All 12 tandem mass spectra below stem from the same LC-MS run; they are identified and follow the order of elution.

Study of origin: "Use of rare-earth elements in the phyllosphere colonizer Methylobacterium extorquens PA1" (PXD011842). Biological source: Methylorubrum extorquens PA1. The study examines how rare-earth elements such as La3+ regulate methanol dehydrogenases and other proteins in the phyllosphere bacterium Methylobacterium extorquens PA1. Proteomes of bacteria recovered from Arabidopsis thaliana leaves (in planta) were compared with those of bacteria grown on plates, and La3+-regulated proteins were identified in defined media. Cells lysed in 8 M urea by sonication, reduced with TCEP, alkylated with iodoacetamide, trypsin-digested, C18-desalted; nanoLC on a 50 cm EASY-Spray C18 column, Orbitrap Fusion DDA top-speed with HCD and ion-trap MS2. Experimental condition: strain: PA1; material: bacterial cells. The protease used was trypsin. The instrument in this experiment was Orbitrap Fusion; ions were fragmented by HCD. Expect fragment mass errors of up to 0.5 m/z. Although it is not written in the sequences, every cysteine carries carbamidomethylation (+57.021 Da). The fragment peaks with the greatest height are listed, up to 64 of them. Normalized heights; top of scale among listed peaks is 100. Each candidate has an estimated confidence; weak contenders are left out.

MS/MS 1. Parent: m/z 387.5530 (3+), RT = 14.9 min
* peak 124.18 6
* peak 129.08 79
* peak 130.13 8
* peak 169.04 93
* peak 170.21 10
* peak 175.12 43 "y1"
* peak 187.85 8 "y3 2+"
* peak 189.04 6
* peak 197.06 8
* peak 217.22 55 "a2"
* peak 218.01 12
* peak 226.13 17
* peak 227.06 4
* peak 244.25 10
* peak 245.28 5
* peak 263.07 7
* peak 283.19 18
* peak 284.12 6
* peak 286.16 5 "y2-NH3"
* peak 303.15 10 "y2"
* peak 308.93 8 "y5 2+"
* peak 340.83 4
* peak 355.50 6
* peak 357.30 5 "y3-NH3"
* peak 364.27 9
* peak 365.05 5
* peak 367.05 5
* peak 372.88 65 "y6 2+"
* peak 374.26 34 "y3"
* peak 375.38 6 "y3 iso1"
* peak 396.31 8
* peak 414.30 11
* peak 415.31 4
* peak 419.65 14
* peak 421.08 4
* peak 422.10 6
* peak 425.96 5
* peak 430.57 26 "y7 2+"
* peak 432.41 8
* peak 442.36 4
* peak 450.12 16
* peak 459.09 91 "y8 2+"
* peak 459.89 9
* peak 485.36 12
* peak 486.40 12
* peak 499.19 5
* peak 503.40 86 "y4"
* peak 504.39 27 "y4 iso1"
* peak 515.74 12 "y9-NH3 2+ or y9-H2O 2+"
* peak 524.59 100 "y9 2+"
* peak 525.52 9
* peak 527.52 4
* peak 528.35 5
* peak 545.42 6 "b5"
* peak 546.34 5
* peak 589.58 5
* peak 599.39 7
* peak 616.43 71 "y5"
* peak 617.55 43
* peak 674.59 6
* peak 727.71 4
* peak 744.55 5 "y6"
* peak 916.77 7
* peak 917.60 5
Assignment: IMGDKIEAKR
Confidence in the match: 99%
Modifications: none | Precursor mass error: -1.0 ppm | Source protein: Biotin carboxylase (accC, A0A1S1P342) | Order not fixed by the main ion series: none

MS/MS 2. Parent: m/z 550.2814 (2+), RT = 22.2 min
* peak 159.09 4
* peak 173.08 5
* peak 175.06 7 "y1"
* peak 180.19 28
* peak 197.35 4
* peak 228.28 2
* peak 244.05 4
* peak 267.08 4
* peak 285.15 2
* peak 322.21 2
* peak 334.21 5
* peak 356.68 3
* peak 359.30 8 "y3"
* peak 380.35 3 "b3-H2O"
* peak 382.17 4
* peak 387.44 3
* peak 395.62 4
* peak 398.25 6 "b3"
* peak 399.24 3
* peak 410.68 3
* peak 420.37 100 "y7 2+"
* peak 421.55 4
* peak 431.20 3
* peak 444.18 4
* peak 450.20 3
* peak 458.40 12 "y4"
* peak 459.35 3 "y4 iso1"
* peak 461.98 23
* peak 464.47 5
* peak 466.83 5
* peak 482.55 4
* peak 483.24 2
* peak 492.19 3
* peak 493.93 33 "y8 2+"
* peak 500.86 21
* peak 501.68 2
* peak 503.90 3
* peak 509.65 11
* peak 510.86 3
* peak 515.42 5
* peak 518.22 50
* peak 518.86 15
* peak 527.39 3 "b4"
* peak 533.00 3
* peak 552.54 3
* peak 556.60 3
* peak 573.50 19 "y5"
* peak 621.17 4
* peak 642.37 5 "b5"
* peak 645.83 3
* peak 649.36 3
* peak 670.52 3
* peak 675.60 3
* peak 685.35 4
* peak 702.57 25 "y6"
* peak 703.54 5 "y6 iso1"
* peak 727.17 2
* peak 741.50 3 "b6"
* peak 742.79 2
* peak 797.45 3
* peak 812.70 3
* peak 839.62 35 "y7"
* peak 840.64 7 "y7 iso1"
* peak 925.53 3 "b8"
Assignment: LM[+15.9949]HEDVAIR
Confidence in the match: 99%
Modifications: oxidation on M2 | Precursor mass error: -0.8 ppm | Source protein: Small ribosomal subunit protein uS3 (rpsC, A0A1S1P4Z3) | Order not fixed by the main ion series: A7-I8

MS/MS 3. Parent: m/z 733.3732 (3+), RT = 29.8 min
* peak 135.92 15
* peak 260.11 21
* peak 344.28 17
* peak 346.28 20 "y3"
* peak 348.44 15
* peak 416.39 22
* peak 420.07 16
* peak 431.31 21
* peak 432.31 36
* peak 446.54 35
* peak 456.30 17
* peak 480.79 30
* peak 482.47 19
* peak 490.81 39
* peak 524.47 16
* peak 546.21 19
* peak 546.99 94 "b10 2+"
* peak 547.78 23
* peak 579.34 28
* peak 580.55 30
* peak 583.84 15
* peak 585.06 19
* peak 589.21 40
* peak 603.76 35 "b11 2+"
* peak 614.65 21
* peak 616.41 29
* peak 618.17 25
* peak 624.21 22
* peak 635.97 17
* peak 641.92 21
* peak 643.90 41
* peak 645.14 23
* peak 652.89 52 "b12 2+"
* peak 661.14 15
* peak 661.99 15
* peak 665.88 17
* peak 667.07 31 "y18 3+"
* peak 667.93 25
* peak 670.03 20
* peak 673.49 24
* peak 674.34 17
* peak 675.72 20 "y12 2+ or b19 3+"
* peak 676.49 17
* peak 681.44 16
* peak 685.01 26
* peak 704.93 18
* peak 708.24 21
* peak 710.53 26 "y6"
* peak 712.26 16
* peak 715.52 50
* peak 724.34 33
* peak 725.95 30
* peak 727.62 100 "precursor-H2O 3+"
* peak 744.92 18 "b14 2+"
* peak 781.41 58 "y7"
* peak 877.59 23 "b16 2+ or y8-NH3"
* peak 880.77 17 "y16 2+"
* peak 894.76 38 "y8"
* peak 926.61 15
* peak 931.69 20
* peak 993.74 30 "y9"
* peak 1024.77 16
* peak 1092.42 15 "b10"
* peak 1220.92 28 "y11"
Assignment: SIHTDGTHENIVLAQHVNGR
Confidence in the match: 99%
Modifications: none | Precursor mass error: -0.5 ppm | Source protein: Transmembrane protein (BK022_20475, A0A1S1P0Q9) | Order not fixed by the main ion series: S1-I2, H3-T4, D5-E9, Q15-V17, N18-R20

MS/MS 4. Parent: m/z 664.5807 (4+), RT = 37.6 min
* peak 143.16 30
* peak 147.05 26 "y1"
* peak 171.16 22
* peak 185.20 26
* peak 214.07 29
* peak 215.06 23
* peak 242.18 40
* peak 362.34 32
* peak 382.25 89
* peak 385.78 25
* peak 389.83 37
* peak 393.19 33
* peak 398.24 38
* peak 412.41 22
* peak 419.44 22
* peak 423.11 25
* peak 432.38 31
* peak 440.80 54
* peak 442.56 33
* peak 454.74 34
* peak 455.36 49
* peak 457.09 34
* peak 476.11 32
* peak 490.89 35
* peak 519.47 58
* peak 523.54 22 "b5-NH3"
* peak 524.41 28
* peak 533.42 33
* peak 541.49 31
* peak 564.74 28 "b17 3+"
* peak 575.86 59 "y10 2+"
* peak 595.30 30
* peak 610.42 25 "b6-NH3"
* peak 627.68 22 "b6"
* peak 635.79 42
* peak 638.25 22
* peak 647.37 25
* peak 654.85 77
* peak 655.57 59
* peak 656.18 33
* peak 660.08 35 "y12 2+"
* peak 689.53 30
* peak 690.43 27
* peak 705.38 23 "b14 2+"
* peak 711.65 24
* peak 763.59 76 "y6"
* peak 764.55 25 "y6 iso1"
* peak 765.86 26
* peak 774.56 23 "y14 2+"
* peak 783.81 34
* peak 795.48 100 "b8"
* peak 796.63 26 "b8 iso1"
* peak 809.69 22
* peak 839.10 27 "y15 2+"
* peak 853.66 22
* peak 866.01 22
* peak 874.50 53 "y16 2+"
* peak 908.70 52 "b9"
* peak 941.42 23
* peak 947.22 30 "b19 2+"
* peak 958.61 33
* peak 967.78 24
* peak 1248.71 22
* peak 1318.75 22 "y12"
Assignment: TNARPSPALAETKAPANDSPQDFEK
Confidence in the match: 99%
Modifications: none | Precursor mass error: +0.0 ppm | Source protein: 8-amino-7-oxononanoate synthase (rkpG, A0A1S1P5A9) | Order not fixed by the main ion series: T1-S6, P7-A8, T12-K13, A16-N17, D18-S19, P20-E24

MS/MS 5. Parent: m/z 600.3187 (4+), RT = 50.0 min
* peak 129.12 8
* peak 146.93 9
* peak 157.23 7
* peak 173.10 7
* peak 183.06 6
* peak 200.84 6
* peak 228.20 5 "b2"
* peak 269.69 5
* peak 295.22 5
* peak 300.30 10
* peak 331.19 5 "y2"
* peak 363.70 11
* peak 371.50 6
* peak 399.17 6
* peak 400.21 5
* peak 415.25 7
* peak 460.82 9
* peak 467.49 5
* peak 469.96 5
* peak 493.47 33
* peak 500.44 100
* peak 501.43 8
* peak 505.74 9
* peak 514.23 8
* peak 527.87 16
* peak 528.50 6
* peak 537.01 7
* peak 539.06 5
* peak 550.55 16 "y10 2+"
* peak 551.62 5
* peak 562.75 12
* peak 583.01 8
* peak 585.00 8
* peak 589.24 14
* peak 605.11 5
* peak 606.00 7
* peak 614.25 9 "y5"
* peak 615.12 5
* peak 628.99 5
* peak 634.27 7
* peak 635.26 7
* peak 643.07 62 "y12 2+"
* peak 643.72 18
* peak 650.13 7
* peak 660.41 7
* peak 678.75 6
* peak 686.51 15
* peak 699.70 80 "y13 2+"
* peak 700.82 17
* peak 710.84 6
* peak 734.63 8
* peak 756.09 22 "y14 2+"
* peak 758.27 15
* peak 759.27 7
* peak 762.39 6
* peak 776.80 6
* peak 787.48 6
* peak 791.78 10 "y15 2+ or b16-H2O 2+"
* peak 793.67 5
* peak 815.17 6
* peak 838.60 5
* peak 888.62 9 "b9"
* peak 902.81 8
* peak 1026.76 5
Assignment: KVTAEAGCAIIGQTAELAPADRR
Confidence in the match: 99%
Modifications: only the fixed ones | Precursor mass error: +0.9 ppm | Source protein: Thymidine phosphorylase (deoA, A0AAX3W9F8) | Order not fixed by the main ion series: K1-V2, T3-A9, G12-Q13, T14-A18, P19-D21

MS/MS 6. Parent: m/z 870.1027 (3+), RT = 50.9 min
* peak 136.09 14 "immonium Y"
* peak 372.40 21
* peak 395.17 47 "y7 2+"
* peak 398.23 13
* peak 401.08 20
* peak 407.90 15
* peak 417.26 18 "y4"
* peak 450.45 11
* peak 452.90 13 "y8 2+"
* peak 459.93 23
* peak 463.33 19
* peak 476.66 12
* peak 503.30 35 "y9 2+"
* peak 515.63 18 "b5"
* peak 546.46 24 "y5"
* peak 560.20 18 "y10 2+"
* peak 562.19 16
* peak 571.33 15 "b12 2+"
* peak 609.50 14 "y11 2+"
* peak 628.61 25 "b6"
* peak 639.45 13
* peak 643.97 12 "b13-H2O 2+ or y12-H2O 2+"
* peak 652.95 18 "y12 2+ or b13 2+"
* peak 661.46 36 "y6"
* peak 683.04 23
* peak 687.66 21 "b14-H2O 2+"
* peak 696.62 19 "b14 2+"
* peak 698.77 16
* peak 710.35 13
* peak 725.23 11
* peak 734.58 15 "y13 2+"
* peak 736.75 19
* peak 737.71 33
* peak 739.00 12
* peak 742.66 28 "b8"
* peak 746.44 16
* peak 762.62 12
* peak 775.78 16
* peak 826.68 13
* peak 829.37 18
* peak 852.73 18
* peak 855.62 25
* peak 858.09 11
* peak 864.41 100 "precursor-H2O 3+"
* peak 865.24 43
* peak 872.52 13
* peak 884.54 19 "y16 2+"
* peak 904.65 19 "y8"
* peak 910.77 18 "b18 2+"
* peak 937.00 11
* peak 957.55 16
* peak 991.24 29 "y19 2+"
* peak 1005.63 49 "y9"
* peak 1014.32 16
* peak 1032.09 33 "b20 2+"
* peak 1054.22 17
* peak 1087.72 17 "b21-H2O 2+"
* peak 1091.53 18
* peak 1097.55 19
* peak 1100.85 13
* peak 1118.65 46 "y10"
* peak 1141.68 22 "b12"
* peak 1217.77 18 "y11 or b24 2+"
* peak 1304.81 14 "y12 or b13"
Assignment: ARSTVIGGVNADYSVLTDKDEAGNR
Confidence in the match: 99%
Modifications: none | Precursor mass error: -1.0 ppm | Source protein: CoA ester lyase (mclA, P71503) | Order not fixed by the main ion series: A1-V5, N10-D12, Y13-S14, A22-R25

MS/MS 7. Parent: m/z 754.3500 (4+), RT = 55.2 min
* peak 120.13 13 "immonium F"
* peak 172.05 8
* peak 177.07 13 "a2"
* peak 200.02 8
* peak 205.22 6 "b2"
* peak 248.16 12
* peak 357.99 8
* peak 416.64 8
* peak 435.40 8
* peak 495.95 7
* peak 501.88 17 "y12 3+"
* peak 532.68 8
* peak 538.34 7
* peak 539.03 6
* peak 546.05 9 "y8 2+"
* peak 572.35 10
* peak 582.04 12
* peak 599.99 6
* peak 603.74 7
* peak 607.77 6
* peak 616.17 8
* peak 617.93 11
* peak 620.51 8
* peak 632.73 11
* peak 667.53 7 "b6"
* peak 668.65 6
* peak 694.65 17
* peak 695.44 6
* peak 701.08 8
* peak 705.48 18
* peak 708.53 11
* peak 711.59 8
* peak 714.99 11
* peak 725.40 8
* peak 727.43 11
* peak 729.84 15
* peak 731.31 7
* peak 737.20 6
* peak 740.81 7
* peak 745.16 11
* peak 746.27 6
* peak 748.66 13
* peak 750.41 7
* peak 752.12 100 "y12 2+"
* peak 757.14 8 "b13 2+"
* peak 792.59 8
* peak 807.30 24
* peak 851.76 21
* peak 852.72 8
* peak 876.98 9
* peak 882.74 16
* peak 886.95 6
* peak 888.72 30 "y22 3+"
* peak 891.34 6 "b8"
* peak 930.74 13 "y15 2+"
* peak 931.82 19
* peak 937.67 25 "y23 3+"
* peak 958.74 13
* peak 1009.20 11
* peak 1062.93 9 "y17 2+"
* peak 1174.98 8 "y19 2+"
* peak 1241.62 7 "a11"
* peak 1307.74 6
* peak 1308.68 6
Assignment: GFM[+15.9949]TTIHSYTNDQPSLDQMHKDLYR
Confidence in the match: 90%
Modifications: oxidation on M3 | Precursor mass error: +0.3 ppm | Order not fixed by the main ion series: G1-F2, T4-I6, H7-S8, Y9-T10, N11-Q13, P14-D17, Q18-R25

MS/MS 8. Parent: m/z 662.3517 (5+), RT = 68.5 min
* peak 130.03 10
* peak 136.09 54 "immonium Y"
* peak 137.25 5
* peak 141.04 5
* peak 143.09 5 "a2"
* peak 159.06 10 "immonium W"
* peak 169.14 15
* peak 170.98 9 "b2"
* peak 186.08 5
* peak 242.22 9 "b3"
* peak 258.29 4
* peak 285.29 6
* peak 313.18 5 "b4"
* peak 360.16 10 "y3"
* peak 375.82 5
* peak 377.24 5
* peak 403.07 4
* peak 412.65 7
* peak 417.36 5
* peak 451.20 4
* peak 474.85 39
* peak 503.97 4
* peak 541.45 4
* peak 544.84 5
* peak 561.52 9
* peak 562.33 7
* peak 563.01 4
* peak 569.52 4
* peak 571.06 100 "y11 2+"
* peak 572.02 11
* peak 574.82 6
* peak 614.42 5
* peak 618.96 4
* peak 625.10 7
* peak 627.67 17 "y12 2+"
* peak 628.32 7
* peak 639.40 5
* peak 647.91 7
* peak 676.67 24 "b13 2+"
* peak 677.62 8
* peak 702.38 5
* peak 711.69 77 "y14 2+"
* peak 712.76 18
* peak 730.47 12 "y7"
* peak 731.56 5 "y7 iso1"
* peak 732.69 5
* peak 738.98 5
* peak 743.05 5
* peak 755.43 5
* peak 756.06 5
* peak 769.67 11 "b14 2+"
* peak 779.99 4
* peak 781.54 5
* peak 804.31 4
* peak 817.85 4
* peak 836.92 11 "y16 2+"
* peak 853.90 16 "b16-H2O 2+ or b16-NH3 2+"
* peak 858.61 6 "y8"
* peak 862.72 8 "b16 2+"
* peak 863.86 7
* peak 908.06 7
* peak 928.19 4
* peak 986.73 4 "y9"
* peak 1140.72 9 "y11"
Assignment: AVAAYLKDHPAVDWVSYPALPGQKGEALANR
Confidence in the match: 99%
Modifications: none | Precursor mass error: +2.2 ppm | Order not fixed by the main ion series: A1-V2, Y5-D13, P18-A19, P21-G22, G25-L28, A29-R31

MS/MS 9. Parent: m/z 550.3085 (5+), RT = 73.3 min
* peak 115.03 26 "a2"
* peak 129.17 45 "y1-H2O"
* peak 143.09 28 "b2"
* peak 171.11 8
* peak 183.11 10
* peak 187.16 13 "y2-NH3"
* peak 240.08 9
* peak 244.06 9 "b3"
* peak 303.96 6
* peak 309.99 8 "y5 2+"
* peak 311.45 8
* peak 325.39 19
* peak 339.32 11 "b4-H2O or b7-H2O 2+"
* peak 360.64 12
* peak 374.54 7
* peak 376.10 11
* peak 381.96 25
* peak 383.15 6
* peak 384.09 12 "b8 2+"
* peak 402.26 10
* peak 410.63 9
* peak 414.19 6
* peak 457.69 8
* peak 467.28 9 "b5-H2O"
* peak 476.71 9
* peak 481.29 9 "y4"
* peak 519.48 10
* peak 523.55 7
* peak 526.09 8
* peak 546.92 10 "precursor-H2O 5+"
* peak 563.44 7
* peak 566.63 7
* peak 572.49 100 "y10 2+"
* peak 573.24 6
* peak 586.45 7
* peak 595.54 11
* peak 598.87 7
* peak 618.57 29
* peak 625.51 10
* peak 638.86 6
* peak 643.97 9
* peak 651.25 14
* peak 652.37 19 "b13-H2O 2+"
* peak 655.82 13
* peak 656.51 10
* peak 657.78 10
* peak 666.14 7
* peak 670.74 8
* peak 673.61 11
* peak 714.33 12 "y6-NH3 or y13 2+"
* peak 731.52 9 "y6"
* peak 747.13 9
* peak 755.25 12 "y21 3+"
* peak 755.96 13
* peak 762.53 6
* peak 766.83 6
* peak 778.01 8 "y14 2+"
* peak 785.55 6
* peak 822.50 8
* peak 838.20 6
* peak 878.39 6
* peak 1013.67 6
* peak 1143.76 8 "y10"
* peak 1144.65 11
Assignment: AATLKPIAQVAEKLGIPDEALHNYGK
Confidence in the match: 99%
Modifications: none | Precursor mass error: +1.6 ppm | Source protein: Formate--tetrahydrofolate ligase (fhs, A9VZT0) | Order not fixed by the main ion series: L4-K5, P6-A8, Q9-E12, K13-I16, P17-A20, N23-K26

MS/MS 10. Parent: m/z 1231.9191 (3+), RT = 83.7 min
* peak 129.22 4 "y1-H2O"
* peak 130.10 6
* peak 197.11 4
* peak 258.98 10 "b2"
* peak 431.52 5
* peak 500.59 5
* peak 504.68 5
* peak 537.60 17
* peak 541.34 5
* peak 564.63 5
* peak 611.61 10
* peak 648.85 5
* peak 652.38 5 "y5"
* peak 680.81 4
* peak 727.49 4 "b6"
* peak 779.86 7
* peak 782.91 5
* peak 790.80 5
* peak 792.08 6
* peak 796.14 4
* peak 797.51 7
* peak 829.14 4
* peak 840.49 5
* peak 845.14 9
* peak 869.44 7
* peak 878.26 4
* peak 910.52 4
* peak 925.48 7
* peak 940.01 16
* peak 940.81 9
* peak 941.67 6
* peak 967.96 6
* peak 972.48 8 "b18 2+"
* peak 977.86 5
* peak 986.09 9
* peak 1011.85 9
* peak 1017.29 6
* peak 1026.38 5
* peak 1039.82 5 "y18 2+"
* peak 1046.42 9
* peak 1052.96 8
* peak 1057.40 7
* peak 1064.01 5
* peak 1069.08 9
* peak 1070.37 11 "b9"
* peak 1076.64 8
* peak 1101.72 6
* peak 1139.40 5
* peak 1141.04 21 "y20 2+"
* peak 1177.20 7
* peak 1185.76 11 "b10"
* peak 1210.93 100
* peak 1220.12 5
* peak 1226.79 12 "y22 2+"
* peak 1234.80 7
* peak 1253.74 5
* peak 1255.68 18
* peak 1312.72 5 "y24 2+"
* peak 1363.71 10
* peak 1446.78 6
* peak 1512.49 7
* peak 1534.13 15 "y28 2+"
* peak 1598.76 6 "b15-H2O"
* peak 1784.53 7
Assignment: [-17.0265]-QM[+15.9949]LQKVEITDGGDSDILTGDQIDRTELADFNEK
Confidence in the match: 90%
Modifications: cyclisation to pyroglutamate on the N-terminus and oxidation on M2 | Precursor mass error: -0.2 ppm | Source protein: DNA-directed RNA polymerase subunit beta' (rpoC, A9W8N9) | Order not fixed by the main ion series: Q1-M2, L3-K5, E7-T9, G12-D13, S14-D15, I16-T18, G19-A28, D29-K33

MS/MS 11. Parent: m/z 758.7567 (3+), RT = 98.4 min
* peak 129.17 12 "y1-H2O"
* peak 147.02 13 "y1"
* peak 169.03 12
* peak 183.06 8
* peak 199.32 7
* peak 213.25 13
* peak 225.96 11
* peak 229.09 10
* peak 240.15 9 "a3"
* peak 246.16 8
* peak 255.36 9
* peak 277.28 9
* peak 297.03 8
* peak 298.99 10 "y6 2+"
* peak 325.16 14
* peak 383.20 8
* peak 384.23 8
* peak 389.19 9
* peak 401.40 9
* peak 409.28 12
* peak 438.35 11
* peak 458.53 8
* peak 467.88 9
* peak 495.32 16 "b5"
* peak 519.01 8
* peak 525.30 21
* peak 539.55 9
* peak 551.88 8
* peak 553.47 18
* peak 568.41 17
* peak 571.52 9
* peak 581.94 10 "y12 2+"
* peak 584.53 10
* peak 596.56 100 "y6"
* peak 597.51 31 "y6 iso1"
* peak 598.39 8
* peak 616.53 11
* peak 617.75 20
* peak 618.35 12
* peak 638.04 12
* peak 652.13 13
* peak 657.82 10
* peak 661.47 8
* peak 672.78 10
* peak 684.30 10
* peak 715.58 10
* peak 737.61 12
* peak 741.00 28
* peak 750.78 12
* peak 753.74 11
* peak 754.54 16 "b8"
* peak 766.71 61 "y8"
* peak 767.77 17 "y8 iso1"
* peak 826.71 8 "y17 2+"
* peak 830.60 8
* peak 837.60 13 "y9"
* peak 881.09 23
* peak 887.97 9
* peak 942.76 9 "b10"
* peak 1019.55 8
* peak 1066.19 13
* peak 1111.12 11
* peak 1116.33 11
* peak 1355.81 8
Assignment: GLPQVAGMSTLGPDLAGLPPALAK
Confidence in the match: 90%
Modifications: none | Precursor mass error: +1.3 ppm | Source protein: SEL1-like repeat protein (KEC54_17900, A0AAX3WAF8) | Order not fixed by the main ion series: G1-V5, A6-G7, S9-T10, L11-G12, P13-L15, G17-L18, P19-A23

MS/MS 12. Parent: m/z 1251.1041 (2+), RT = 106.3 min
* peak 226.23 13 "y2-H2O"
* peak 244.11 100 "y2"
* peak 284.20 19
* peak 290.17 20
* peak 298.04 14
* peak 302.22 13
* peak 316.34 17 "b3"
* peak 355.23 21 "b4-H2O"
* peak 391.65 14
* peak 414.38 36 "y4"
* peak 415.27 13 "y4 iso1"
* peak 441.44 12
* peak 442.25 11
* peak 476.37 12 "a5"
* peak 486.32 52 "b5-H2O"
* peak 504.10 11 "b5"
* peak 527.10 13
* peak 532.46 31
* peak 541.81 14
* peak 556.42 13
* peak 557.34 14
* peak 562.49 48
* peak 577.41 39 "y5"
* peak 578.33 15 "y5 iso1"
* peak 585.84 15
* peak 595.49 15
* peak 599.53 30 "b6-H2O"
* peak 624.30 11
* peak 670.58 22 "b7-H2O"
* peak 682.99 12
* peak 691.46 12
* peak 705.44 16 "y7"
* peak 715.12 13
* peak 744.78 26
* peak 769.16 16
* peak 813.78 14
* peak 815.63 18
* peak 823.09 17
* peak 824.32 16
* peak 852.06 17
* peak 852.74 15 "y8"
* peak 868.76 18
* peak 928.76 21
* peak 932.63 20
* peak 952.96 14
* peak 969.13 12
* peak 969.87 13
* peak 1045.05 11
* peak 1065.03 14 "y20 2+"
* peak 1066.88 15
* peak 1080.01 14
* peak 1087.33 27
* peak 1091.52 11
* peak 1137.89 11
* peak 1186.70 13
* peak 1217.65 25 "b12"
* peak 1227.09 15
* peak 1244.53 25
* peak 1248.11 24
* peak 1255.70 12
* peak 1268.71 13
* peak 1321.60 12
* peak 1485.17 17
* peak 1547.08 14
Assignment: TLTGMIADDVEAFDAVM[+15.9949]GAYGLPK
Confidence in the match: 90%
Modifications: oxidation on M17 | Precursor mass error: +2.8 ppm | Order not fixed by the main ion series: T1-T3, I6-A12, F13-V16, G18-A19, G21-L22, P23-K24